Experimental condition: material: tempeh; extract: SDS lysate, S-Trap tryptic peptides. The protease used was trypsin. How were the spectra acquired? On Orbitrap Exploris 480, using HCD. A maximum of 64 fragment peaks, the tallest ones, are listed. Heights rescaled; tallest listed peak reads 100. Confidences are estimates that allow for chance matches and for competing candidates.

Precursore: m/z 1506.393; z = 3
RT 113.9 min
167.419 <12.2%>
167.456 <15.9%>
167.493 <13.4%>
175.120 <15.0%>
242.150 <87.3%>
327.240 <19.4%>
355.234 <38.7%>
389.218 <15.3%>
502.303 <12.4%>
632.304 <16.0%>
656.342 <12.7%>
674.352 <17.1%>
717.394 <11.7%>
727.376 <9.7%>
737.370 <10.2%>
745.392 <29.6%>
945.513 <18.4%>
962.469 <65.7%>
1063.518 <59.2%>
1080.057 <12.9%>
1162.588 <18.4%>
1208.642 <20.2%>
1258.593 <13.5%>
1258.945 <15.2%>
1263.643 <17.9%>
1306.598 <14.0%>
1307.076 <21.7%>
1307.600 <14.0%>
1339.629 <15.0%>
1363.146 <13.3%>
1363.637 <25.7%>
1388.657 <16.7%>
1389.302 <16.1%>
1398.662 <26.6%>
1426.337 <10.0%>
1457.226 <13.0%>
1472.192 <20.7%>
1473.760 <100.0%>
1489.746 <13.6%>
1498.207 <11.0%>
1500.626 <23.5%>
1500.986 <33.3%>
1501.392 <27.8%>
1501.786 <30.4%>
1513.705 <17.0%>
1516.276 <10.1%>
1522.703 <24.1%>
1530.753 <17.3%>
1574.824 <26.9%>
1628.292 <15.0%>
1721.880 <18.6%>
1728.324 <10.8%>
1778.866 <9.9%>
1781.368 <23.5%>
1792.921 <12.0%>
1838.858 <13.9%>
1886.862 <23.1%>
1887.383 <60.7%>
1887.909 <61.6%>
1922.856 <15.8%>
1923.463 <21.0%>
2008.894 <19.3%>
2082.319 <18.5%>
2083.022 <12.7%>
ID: GALIFGDAPNNMQQFHN[Deamidated]QDIFHDLAFTPLTVTPQGEYNVR (low); alternatively GALIFGDAPNNMQQFHNQ[Deamidated]DIFHDLAFTPLTVTPQGEYNVR (very low)
Same sequence; the site is what is uncertain.
Neutral mass: 4516.157 Da
Assignments (best match):
y13+	1473.760
b3+	242.150
y8+	962.469
y9+	1063.518
b4+	355.234
b8+	745.392
y14+	1574.824
b25++	1398.662
b24++ iso1	1363.637
b27++	1522.703
y30++	1781.368
y32++	1886.862
b26++	1472.192
a4+	327.240
y15+	1721.880
y10+	1162.588
y11+	1263.643
y26++	1530.753
b7+	674.352
b27-H2O++	1513.705
y24++	1388.657
y1+	175.120
b23++	1306.598
b17-H2O+	1838.858
b24++	1363.146
y25++	1457.226
b7-H2O+	656.342
b5+	502.303
y16+	1792.921
a8+	717.394
y6+	737.370
b8-H2O+	727.376